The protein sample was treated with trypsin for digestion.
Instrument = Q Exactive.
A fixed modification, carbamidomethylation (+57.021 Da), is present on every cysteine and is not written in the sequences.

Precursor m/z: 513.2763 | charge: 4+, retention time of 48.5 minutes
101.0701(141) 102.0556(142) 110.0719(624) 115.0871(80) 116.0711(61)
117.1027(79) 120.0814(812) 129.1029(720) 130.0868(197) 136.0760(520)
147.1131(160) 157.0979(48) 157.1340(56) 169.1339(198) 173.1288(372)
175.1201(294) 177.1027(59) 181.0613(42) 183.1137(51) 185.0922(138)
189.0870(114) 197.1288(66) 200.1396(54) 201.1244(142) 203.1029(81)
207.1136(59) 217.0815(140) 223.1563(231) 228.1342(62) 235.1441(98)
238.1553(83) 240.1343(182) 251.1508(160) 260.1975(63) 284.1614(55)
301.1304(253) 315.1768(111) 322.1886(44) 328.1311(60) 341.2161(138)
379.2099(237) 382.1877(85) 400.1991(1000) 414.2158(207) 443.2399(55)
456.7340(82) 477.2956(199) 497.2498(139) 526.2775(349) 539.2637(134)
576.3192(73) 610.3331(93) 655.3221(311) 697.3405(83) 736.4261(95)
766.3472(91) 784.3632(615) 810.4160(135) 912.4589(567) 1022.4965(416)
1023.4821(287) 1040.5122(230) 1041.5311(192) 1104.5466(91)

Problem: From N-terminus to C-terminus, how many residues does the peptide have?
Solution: Its length is 17 residues.

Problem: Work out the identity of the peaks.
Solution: b3 400.1991; F immonium 120.0814; H immonium 110.0719; y6 784.3632; y7 912.4589; Y immonium 136.0760; internal-VT-CO 173.1288; y4 526.2775; y5 655.3221; y1 175.1201; y8-NH3 1023.4821; internal-YH 301.1304; y3 379.2099; internal-HI-CO 223.1563; y8 1040.5122; y10+++ 414.2158; internal-PV-CO 169.1339; internal-HI 251.1508; E immonium 102.0556; internal-VT 201.1244; Q immonium 101.0701; internal-TT-H2O 185.0922; a2 235.1441; b5 610.3331; y6-H2O 766.3472; b3-H2O 382.1877; y7++ 456.7340; internal-TT 203.1029; internal-PV 197.1288; internal-VQ 228.1342; internal-VQ-CO 200.1396; internal-VT-H2O 183.1137; y2 322.1886

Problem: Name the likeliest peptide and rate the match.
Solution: VYHIPVTTVQKEEFGFR
Confidence in the match: 99%